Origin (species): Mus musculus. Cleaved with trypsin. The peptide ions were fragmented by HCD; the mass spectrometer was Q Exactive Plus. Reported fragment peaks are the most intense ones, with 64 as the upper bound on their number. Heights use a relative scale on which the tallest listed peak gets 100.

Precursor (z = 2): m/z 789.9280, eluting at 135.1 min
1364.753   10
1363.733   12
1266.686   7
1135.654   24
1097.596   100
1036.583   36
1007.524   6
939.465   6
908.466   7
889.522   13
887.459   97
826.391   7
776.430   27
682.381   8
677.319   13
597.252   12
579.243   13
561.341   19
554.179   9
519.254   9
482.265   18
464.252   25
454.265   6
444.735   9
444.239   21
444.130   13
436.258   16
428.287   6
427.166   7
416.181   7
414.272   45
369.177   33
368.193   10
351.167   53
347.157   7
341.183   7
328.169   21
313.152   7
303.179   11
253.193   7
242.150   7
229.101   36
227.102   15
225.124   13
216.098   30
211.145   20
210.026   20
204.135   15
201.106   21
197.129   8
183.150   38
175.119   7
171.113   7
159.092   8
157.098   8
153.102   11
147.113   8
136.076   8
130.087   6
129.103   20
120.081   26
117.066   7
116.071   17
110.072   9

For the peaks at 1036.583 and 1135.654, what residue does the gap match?
The gap is 99.071, which matches valine (V), residue mass 99.068.

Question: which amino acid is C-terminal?
The residue is lysine (K).

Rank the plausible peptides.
{"TNPMVFLSQFPLGK": "99%"}

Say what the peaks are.
120.08 immonium F, 129.10 y1-H2O, 130.09 y1-NH3, 147.11 y1, 204.14 y2, 216.10 b2, 313.15 b3, 328.17 int. PMV, 414.27 y4, 427.17 b4-NH3, 436.26 y8-H2O²⁺, 561.34 y5, 682.38 y12²⁺, 776.43 y7, 889.52 y8, 1036.58 y9, 1135.65 y10, 1266.69 y11, 1363.73 y12

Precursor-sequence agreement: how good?
Calculated m/z 789.9211 implies an error of +8.8 ppm.